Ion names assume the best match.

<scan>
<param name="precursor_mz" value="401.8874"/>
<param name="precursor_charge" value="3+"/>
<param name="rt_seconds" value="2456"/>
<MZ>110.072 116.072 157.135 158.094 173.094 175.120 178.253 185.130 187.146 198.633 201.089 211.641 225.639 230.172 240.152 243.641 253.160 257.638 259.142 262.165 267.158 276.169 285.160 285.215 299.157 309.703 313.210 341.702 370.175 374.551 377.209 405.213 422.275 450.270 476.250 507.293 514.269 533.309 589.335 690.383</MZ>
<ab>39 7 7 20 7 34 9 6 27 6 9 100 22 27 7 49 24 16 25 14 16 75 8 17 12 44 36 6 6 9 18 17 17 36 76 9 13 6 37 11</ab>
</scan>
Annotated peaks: y1 (175.120), y2 (276.169), y3 (405.213), y4 (476.250), y5 (589.335), y6 (690.383), b1 (377.209), b2 (514.269), b2^2+ (257.638), y1-17 (158.094), y2-17 (259.142), b2-64 (450.270), b3-18^2+ (299.157), int. LA-28 (157.135), int. AE-28 (173.094), int. LA (185.130), int. AE (201.089), imm H (110.072), cleaved tag (230.172)
Candidate: [TMT6plex]-M[Oxidation]HTLAETR - firm, 99%
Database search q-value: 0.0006; From protein: GCN5-related N-acetyltransferase (Dhaf_2123, B8FS21); Species: Desulfitobacterium hafniense

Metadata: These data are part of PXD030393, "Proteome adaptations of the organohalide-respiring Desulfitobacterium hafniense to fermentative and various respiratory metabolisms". Biological source: Desulfitobacterium hafniense DCB-2. Recorded for this sample: strain: DCB-2; material: cells; extract: OFF-Gel peptide fraction; fraction: 09. Peptides were generated by digestion with trypsin. Fragmentation by HCD; spectra measured on Orbitrap Fusion Lumos.